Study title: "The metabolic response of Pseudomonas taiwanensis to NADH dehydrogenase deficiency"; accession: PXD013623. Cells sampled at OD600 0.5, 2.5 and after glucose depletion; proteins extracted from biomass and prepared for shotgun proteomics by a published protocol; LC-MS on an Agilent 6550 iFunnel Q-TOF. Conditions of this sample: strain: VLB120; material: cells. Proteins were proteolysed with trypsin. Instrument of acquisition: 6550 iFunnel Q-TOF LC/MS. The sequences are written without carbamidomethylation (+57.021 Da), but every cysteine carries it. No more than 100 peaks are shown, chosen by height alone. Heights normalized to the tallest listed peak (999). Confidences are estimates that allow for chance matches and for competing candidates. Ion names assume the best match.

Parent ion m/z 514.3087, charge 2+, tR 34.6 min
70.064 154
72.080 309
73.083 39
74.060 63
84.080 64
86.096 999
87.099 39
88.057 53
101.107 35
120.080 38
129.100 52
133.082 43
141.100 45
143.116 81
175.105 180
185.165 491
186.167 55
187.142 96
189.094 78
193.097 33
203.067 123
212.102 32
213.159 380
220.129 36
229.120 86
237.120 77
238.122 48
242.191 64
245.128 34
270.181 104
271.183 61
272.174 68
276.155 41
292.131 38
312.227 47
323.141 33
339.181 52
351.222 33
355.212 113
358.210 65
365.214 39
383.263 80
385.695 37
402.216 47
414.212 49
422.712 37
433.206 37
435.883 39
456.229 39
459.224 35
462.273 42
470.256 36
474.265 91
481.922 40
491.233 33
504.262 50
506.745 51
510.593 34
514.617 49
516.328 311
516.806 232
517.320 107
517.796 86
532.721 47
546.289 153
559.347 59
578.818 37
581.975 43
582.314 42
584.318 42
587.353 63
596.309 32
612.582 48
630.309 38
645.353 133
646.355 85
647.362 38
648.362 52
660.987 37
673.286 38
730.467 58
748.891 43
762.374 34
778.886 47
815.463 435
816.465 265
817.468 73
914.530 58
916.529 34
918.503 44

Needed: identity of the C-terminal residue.
R = arginine.

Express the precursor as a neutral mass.
First m/z − 1.00728, then × 2: 1026.603 Da.

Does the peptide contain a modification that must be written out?
No, none to report.

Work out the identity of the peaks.
ion	m/z
y_3	433.206
y_4	546.289
y_5	645.353
y_7	815.463
y_8	914.530
b_2	213.159
b_3	270.181
b_4	383.263
a_2	185.165
a_3	242.191
imm(V)	72.080
imm(L/I)	86.096
imm(V)+i	73.083
imm(L/I)+i	87.099
a_2+i	186.167
y_5+i	646.355
y_5+2i	647.362
y_7+i	816.465
y_7+2i	817.468

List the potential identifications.
LVGLVLEER (very high, 99%)

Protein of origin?
Aminomethyltransferase (gcvT, A0A7L9GK48), residues 281 to 289.

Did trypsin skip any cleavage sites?
The peptide contains none.

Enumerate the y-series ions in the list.
y3, y4, y5, y7 and y8.

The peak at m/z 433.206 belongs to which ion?
Ion y_3 is the peak at m/z 433.206: the last 3 residues (EER), charge 1+.